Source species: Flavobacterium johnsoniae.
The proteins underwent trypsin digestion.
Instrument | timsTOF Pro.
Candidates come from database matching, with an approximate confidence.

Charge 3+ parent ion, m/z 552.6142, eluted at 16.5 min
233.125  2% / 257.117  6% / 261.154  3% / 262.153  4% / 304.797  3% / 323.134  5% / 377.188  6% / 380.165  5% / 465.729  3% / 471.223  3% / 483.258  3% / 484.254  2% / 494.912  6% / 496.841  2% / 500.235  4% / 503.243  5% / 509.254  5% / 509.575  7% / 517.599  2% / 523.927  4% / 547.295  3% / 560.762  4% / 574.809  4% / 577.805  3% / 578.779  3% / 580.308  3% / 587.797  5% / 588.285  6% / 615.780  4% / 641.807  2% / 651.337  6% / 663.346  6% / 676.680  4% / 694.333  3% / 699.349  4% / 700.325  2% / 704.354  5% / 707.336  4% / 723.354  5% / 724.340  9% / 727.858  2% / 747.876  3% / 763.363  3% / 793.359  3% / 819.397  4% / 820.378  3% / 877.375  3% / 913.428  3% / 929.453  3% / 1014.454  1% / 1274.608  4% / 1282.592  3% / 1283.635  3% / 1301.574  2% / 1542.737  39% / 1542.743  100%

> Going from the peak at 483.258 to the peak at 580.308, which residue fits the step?
The observed gap, 97.050, agrees with the residue mass of proline (P), 97.053.

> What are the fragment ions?
1542.737 = y14 | 704.354 = y6 | 723.354 = y13^2 | 819.397 = y7 | 1274.608 = y11 | 465.729 = y8-17^2 | 261.154 = y2 | 763.363 = y14-17^2 | 483.258 = b5 | 578.779 = y10-17^2 | 929.453 = y8-18 | 580.308 = b6

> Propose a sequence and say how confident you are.
LPGNTPEKDNTLDNK
Confidence in the match: 0.99

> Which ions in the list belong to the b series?
b5 and b6.

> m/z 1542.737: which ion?
m/z 1542.737 = y14; the last 14 residues (PGNTPEKDNTLDNK), charge 1+.